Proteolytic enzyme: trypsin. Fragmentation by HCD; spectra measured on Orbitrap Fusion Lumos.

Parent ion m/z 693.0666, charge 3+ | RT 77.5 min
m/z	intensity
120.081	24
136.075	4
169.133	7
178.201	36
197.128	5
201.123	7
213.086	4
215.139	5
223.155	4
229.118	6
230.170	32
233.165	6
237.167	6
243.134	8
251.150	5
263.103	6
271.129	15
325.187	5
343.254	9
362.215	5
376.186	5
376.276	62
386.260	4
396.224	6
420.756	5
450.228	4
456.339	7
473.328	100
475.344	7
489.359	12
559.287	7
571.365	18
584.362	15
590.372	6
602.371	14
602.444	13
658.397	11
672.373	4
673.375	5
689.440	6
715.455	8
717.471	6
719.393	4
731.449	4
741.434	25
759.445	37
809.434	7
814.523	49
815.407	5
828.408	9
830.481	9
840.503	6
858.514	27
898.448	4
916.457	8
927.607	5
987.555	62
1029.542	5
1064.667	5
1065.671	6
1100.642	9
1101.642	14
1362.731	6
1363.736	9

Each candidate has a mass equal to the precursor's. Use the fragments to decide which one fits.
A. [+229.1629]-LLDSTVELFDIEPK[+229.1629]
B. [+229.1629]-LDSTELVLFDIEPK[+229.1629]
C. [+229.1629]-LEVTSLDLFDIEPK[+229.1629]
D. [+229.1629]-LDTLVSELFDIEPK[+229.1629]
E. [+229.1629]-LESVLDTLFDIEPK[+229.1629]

Selected: A, [+229.1629]-LLDSTVELFDIEPK[+229.1629]. Matches among the b and y ions: 15 for A, 10 for B, 12 for C, 11 for D and 11 for E.

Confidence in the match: 99%
Assignments:
  376.28 y(1)
  473.33 y(2)
  237.17 y(2)(2+)
  602.37 y(3)
  715.46 y(4)
  830.48 y(5)
  343.25 b(1)
  456.34 b(2)
  571.37 b(3)
  658.40 b(4)
  759.45 b(5)
  858.51 b(6)
  987.56 b(7)
  1100.64 b(8)
  1362.73 b(10)
  584.36 y(3)-H2O
  741.43 b(5)-H2O
  840.50 b(6)-H2O
  731.45 a(5)
  201.12 int. TV
  215.14 int. EL-CO
  229.12 int. LD
  243.13 int. EL
  263.10 int. FD
  376.19 int. LFD
  120.08 imm(F)
  230.17 cleaved tag
  1363.74 b(10) 13C